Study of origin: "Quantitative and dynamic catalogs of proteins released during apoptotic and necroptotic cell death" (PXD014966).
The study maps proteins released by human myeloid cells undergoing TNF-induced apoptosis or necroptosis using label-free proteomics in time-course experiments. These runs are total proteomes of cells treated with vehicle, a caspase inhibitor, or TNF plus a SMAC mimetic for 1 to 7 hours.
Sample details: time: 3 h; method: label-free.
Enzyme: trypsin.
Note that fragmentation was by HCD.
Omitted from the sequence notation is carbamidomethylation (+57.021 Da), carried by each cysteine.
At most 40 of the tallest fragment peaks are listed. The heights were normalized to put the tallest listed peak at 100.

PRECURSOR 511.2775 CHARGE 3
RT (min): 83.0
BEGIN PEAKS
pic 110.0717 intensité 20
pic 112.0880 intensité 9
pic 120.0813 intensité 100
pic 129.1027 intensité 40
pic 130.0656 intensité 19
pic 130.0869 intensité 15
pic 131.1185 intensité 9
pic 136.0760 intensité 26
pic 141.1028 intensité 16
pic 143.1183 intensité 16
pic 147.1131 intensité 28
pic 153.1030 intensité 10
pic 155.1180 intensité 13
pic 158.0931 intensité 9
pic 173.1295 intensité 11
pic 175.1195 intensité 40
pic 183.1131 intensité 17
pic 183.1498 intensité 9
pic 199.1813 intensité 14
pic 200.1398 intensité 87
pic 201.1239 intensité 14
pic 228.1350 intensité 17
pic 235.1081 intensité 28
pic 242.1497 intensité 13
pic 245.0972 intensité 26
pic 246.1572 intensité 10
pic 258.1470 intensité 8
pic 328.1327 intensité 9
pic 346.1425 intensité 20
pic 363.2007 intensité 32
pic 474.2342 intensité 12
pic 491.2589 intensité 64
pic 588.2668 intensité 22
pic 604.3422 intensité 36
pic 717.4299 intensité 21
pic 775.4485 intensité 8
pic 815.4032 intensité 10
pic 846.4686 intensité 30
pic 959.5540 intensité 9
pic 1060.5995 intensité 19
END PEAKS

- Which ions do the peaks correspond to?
  R-NH3 immonium	112.0880
y1-NH3+	158.0931
y1+	175.1195
a2+	200.1398
b2+	228.1350
LQ internal	242.1497
PM(ox) internal	245.0972
PM(ox)T-H2O internal	328.1327
PM(ox)T internal	346.1425
y3+	363.2007
y4-NH3+	474.2342
y4+	491.2589
y5+	604.3422
y6+	717.4299
b7+	815.4032
y7+	846.4686
y8+	959.5540
y9+	1060.5995

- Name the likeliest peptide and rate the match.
  NIPM(ox)TLELLQSTR
Confidence: 0.99
Competing matches: none

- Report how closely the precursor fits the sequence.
  +2.0 ppm, based on a calculated m/z of 511.2765.

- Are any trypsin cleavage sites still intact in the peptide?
  No site was missed.

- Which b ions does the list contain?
  b2 and b7.

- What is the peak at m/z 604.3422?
  m/z 604.3422 is identified as y5+, representing the last 5 residues (LQSTR), charge 1+.